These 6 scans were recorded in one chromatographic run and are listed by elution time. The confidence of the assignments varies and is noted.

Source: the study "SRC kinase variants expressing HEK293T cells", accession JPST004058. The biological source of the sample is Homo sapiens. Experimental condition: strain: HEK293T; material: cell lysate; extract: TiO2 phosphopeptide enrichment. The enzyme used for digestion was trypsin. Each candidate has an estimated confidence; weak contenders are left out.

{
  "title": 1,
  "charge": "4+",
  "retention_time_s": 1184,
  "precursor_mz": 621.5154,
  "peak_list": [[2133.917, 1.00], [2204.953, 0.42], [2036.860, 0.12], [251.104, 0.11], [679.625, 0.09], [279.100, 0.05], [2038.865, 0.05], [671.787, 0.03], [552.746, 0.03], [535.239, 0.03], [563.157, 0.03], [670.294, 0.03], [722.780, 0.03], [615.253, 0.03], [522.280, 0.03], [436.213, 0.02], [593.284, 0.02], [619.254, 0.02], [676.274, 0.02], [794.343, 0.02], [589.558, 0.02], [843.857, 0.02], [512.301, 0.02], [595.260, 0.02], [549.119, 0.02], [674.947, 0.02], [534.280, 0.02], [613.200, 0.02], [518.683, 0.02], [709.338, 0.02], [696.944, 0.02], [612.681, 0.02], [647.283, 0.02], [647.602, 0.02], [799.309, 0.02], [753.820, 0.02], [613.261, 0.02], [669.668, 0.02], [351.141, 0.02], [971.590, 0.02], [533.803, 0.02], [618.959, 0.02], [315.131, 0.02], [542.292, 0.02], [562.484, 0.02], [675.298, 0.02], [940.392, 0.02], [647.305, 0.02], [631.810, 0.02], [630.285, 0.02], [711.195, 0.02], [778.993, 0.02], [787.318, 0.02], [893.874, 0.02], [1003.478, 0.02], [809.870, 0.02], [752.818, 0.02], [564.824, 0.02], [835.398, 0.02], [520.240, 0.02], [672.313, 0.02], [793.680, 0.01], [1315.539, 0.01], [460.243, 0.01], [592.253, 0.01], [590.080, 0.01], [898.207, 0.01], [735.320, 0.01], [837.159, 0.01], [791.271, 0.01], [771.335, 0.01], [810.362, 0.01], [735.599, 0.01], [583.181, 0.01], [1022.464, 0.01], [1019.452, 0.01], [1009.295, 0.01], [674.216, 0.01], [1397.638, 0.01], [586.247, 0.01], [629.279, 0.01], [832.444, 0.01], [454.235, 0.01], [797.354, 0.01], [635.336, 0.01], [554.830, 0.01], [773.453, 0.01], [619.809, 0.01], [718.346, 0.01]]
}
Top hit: DYAPPPRDYTYRDY[Phospho]GHSSSR
Posterior probability: 0.35
Other possibilities: DYAPPPRDY[Phospho]TYRDYGHSSSR - 0.30; DYAPPPRDYTY[Phospho]RDYGHSSSR - 0.25
Measured neutral mass: 2482.032 Da
Interpreted peaks, assuming the first: [(2133.92, "y17"), (2204.95, "y18"), (2036.86, "y16"), (251.10, "a2"), (679.63, "y16^3"), (279.10, "b2"), (670.29, "b11^2"), (436.21, "y4"), (647.28, "y15^3"), (613.26, "y6-NH3"), (630.29, "y6"), (797.35, "b13-NH3^2")]

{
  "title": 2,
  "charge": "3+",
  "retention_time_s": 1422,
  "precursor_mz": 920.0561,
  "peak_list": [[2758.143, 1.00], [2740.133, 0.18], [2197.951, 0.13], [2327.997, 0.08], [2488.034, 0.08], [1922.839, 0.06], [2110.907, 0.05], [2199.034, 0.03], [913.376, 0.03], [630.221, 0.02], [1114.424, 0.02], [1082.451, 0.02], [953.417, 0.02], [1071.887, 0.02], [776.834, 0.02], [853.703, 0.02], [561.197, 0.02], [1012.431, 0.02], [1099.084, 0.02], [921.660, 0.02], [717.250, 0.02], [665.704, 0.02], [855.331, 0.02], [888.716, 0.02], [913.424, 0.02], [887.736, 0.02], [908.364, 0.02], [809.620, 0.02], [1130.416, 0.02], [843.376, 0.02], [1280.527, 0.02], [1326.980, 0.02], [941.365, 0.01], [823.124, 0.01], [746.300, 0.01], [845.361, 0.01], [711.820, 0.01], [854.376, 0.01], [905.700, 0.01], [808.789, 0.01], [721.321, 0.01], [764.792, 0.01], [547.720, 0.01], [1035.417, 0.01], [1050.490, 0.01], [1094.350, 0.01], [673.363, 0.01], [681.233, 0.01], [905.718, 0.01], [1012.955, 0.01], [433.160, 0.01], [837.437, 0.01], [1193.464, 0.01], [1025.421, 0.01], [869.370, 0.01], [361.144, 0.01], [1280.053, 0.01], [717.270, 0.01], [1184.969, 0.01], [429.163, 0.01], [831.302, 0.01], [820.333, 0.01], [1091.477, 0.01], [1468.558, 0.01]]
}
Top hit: EAAC[Carbamidomethyl]ESSTPSWASDHNY[Phospho]NAVKPEK
Posterior probability: 0.80
Other possibilities: EAAC[Carbamidomethyl]ESSTPSWAS[Phospho]DHNYNAVKPEK - 0.05
From protein: Death-inducer obliterator 1 (DIDO1, Q9BTC0)
Location: 495-518
Measured neutral mass: 2757.146 Da
Interpreted peaks, assuming the first: [(2197.95, "y19"), (1922.84, "y16"), (2110.91, "y18"), (913.38, "y15^2"), (630.22, "b6-H2O"), (953.42, "y16-NH3^2"), (776.83, "y13^2"), (561.20, "b5"), (1012.43, "y17^2"), (717.25, "b7-H2O"), (1193.46, "b21^2"), (1184.97, "b21-NH3^2")]

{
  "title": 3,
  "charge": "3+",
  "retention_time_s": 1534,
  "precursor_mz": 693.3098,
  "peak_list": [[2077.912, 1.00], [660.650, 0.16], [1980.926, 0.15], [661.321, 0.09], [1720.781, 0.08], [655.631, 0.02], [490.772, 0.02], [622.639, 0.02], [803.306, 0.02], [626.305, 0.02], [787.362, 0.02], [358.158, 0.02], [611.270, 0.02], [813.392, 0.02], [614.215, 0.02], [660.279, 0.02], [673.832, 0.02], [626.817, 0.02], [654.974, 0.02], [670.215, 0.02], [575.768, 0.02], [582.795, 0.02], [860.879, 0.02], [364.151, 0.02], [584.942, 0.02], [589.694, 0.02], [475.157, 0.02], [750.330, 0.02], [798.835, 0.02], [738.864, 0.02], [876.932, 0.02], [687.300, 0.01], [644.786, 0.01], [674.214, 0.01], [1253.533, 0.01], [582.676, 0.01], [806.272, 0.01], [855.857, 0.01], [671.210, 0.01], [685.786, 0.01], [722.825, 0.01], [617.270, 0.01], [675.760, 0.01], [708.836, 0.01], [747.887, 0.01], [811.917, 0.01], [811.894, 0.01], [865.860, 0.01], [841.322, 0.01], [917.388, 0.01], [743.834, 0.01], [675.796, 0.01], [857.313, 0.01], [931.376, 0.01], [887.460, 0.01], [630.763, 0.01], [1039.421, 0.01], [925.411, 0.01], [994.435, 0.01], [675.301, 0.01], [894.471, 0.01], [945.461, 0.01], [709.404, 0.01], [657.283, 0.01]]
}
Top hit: DLEFSHSDS[Phospho]RDQVIGHR
Posterior probability: 0.95
Other possibilities: DLEFSHS[Phospho]DSRDQVIGHR - 0.05
Matched intensity: 62%
From protein: SURP and G-patch domain-containing protein 2 (SUGP2, Q8IX01)
Location: 110-126
Measured neutral mass: 2076.908 Da
Stretches of unproven order: D1-L2, S7-D8, R10-D11, Q12-V13, I14-R17
Interpreted peaks, assuming the first: [(2077.91, "precursor"), (660.65, "precursor-H3PO4^3"), (1720.78, "y14"), (490.77, "y8^2"), (626.31, "y11-H3PO4^2"), (787.36, "y13^2"), (358.16, "b3"), (582.80, "y10-H3PO4^2"), (860.88, "y14^2"), (798.84, "b13^2"), (687.30, "precursor-H2O^3"), (617.27, "y15^3"), (811.89, "y14-H3PO4^2"), (743.83, "y12^2"), (675.80, "y11^2 M+1"), (931.38, "b8"), (925.41, "y15^2"), (675.30, "y11^2"), (709.40, "y6")]

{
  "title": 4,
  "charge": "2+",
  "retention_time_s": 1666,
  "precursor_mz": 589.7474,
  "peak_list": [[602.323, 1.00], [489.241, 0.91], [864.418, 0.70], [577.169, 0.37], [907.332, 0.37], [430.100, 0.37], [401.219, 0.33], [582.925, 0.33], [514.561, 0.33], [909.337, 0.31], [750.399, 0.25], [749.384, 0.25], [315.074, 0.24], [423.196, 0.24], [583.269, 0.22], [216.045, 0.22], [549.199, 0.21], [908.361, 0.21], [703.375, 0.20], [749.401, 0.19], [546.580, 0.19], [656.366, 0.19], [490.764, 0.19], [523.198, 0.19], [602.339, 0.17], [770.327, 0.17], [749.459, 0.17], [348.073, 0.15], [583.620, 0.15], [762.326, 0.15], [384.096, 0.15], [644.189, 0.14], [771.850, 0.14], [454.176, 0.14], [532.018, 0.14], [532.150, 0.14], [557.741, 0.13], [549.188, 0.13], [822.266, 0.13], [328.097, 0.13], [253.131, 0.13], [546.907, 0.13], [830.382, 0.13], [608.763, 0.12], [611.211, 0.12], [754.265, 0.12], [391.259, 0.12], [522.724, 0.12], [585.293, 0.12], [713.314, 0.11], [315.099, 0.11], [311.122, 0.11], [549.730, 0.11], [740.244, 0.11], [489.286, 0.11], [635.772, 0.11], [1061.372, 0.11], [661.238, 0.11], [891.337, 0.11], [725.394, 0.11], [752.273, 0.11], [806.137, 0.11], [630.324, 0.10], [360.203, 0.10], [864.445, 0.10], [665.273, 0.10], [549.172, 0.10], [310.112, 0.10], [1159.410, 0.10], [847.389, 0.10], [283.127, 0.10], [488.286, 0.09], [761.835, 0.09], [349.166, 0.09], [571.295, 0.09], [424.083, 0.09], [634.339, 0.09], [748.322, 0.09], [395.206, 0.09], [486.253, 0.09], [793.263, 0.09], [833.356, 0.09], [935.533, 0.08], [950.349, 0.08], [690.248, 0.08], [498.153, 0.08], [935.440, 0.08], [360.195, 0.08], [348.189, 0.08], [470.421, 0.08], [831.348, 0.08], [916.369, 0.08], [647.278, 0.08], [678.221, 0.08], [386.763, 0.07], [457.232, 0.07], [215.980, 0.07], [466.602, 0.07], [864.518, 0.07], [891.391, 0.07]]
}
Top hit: Y[Phospho]ADFIEANR
Posterior probability: 0.99
Other possibilities: -
Matched intensity: 28%
From protein: Rho GTPase-activating protein 21 (ARHGAP21, Q5T5U3)
Location: 1240-1248
Measured neutral mass: 1177.480 Da
Stretches of unproven order: A7-R9
Interpreted peaks: [(602.32, "y5"), (489.24, "y4"), (864.42, "y7"), (577.17, "b4"), (430.10, "b3"), (315.07, "b2"), (216.05, "a1"), (749.40, "y6"), (585.29, "y5-NH3"), (549.17, "a4"), (847.39, "y7-NH3"), (690.25, "b5"), (935.44, "y8"), (360.20, "y3")]

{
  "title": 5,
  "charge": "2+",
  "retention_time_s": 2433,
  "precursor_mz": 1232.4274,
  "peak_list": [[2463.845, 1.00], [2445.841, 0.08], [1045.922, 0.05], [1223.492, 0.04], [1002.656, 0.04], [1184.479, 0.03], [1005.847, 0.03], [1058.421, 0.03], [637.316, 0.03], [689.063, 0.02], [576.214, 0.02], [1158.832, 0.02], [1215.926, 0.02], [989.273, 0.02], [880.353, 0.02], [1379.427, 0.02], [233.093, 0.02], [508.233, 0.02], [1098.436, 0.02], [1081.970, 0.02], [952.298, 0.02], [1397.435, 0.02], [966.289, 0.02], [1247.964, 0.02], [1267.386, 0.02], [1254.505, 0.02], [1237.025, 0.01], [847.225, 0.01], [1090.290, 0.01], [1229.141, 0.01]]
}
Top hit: EMFDAEY[Phospho]DEGESTY[Phospho]FDDLK
Posterior probability: 0.85
Other possibilities: anything else - 0.15
Matched intensity: 67%
From protein: Ribosome biogenesis protein BMS1 homolog (BMS1, Q14692)
Location: 834-852
Measured neutral mass: 2462.840 Da
Stretches of unproven order: E1-Y7, D8-E9, E11-T13, F15-K19
Interpreted peaks: [(2463.85, "precursor"), (637.32, "y5"), (576.21, "b5-H2O"), (880.35, "y6"), (233.09, "a2"), (966.29, "b7"), (1267.39, "b10"), (1254.51, "y10")]

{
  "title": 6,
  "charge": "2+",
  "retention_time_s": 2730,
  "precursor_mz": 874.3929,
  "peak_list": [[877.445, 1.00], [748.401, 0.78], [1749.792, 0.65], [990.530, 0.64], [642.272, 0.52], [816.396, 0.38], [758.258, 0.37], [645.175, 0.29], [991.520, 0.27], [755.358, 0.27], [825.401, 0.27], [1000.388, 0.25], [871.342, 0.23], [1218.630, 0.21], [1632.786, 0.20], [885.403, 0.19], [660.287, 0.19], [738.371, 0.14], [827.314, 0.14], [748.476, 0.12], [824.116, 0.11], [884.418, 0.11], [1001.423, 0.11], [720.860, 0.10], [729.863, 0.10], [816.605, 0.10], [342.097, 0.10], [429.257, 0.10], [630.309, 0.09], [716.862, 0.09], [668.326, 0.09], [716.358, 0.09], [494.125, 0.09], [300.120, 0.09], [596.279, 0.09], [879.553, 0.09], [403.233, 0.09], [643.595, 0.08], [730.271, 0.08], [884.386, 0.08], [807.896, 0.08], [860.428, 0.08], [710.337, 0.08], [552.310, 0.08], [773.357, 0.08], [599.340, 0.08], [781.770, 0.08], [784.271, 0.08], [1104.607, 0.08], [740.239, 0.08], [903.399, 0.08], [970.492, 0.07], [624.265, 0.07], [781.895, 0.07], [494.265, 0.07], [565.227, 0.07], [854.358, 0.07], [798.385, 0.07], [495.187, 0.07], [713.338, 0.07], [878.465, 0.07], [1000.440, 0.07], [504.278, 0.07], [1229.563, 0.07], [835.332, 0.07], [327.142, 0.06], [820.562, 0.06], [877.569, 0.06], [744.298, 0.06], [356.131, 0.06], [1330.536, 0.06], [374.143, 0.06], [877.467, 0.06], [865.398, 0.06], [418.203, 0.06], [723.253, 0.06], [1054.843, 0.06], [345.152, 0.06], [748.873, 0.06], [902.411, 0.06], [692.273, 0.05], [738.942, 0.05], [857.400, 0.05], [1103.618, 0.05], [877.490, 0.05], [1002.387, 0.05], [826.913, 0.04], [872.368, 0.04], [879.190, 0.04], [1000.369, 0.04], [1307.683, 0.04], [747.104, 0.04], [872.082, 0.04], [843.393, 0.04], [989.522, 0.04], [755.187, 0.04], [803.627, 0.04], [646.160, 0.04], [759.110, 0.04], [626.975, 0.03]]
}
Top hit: SSSTS[Phospho]DILEPFTVER
Posterior probability: 0.45
Other possibilities: SSST[Phospho]SDILEPFTVER - 0.25; SSS[Phospho]TSDILEPFTVER - 0.25
From protein: Ral GTPase-activating protein subunit alpha-1 (RALGAPA1, Q6GYQ0)
Location: 795-809
Measured neutral mass: 1746.771 Da
Interpreted peaks, assuming the first: [(877.45, "y7"), (748.40, "y6"), (990.53, "y8"), (758.26, "b7"), (645.18, "b6"), (825.40, "precursor-H3PO4^2"), (1000.39, "b9"), (871.34, "b8"), (1218.63, "y10"), (660.29, "b7-H3PO4"), (738.37, "y13-H3PO4^2"), (403.23, "y3"), (730.27, "a7"), (860.43, "y7-NH3"), (552.31, "y9^2"), (773.36, "b8-H3PO4"), (740.24, "b7-H2O"), (781.90, "y14-H3PO4^2"), (504.28, "y4"), (865.40, "precursor-H2O^2"), (902.41, "b9-H3PO4"), (1103.62, "y9")]